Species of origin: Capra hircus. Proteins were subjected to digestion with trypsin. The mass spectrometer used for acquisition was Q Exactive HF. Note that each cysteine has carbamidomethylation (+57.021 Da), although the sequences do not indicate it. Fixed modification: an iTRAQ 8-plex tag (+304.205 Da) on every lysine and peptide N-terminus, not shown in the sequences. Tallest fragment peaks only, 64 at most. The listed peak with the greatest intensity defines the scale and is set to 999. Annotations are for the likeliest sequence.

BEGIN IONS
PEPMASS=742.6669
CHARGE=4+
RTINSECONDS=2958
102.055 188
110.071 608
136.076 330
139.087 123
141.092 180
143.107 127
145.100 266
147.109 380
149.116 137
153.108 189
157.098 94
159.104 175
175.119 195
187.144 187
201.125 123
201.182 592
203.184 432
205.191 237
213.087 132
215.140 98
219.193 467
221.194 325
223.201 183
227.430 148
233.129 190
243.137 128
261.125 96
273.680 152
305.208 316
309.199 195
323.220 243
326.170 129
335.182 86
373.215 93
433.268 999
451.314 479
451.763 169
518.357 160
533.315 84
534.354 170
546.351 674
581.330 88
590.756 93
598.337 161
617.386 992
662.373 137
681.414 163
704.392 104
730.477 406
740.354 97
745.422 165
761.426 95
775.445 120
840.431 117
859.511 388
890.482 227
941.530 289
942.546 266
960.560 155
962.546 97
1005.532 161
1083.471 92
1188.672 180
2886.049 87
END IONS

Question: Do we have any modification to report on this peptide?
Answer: Yes. Reportable: oxidation on M16.

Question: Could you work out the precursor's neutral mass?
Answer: Multiplying (m/z − 1.00728) by 4 gives a neutral mass of 2966.638 Da.

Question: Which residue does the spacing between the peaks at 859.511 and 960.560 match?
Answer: A difference of 101.049 is observed; it matches threonine (T), residue mass 101.048.

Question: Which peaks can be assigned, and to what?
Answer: 451.314 y1 +K, 745.422 y3 +FM[+15.9949], 373.215 y3^2, 1005.532 y5 +PY, 433.268 b1 +Q, 546.351 b2 +L, 617.386 b3 +A, 730.477 b4 +L, 859.511 b5 +E, 960.560 b6 +T, 1188.672 b8 +ID, 534.354 y2-64, 581.330 y2-17, 681.414 y3-64, 941.530 y5-64, 942.546 b6-18, 518.357 a2, 662.373 internal NKD, 102.055 imm E, 136.076 imm Y, 305.208 cleaved tag

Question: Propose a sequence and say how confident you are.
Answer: QLALETIDINKDPYFM[+15.9949]K (confidence 0.99)

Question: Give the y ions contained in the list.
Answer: y1, y3 and y5.

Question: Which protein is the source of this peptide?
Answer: Splicing factor 3A subunit 2 (A0A8C2SG35), residues 32 to 48; the same sequence is also encoded elsewhere (other genes: 1).